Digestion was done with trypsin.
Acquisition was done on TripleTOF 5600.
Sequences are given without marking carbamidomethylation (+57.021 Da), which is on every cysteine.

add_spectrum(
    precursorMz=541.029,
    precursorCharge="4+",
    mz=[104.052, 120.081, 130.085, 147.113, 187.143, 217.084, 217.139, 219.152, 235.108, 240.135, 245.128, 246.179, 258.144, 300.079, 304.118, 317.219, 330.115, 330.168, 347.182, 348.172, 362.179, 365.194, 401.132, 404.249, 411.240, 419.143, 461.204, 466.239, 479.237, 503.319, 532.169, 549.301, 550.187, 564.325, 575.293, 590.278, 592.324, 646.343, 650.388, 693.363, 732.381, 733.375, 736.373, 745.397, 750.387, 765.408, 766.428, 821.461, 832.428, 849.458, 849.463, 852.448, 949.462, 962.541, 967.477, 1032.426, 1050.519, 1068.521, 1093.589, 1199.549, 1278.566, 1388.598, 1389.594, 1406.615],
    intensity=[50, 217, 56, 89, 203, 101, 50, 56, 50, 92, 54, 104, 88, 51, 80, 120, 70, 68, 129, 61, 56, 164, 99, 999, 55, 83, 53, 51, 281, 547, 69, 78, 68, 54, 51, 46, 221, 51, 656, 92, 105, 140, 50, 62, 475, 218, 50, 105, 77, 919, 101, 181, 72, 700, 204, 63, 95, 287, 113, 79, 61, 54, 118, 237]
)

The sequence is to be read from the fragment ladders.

A precursor at m/z 541.029 with charge 4+ means a neutral mass of 2160.087 Da.

From the C-terminus, the y series, with water plus one proton (19.018) as its origin:
y1 147.113: +128.095 = K
y2 246.179: +99.066 = V
y3 317.219: +71.040 = A
y4 404.249: +87.030 = S
y5 503.319: +99.070 = V
y6 650.388: +147.069 = F
y7 765.408: +115.020 = D
y8 852.448: +87.040 = S
y9 967.477: +115.029 = D
y10 1068.521: +101.044 = T
y11 1199.549: +131.028 = M
Intact peptide (MH+) less the final y ion: 961.55 = a gap, left open

The b-ion series, read from the N-terminus, with a start of 1.007 (one proton):
b? 365.194: +364.187 = a gap, left open
b? 479.237: +114.043 = N
b? 592.324: +113.087 = L/I
b? 693.363: +101.039 = T
b? 750.387: +57.024 = G
b? 849.458: +99.071 = V
b? 962.541: +113.083 = L/I
b? 1093.589: +131.048 = M

Reading, N- to C-terminus: [364.187]NLTGVLMTDSDFVSAVK (unresolved stretches are given as masses). Each L may be isoleucine.

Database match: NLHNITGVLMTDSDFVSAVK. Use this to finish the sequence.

364.187: NLH, 364.186 by calculation
Total: 2160.089 Da calculated, 2160.087 Da from the precursor.

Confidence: 99%
Ion assignments:
ion	m/z
y4	404.249
b8	849.458
b9	962.541
y6	650.388
y5	503.319
b7	750.387
y10	1068.521
b4	479.237
b5	592.324
y7	765.408
Imm-F	120.081
y9	967.477
y8	852.448
b3	365.194
b7-17	733.375
b6^2+	347.182
y3	317.219
b10	1093.589
b7-18	732.381
a8	821.461
y2	246.179
int. TD	217.084
y10-18	1050.519
int. TGV-18	240.135
b6	693.363
y1	147.113
int. TGV	258.144
int. TDSD	419.143
y11	1199.549
b8-17	832.428
y9-18	949.462
b3-17	348.172
y1-17	130.085
a5	564.325
int. LMTD	461.204
int. HNIT	466.239
b5-17	575.293
Imm-M	104.052